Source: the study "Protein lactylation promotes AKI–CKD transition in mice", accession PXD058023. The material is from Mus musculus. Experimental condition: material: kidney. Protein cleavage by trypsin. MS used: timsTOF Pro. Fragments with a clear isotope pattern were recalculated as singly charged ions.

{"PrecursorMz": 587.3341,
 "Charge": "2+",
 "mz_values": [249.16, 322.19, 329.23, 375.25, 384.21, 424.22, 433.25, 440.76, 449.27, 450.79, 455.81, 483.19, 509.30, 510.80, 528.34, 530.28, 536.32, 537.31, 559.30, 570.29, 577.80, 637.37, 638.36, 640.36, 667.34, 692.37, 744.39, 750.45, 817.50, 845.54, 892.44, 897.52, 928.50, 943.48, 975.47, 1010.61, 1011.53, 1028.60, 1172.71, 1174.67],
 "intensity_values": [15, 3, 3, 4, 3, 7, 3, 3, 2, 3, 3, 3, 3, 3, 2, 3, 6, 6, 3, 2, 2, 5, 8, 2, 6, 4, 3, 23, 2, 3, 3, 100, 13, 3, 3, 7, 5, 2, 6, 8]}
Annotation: 322.19 [y2 +FR] | 536.32 [y3 +K[hydroxyisobutyryl]] | 637.37 [y4 +T] | 750.45 [y5 +L] | 897.52 [y6 +F] | 449.27 [y6++] | 1010.61 [y7 +I] | 424.22 [b3 +YIF] | 537.31 [b4 +L] | 638.36 [b5 +T] | 249.16 [a2]
Candidate peptides:
1. YIFLTK[hydroxyisobutyryl]FR	0.90
Mods: hydroxyisobutyrylation on K6
Monoisotopic mass: 1172.6594 Da
Organism: Mus musculus
Measured neutral mass: 1172.654 Da
Order not fixed by the main ion series: F7-R8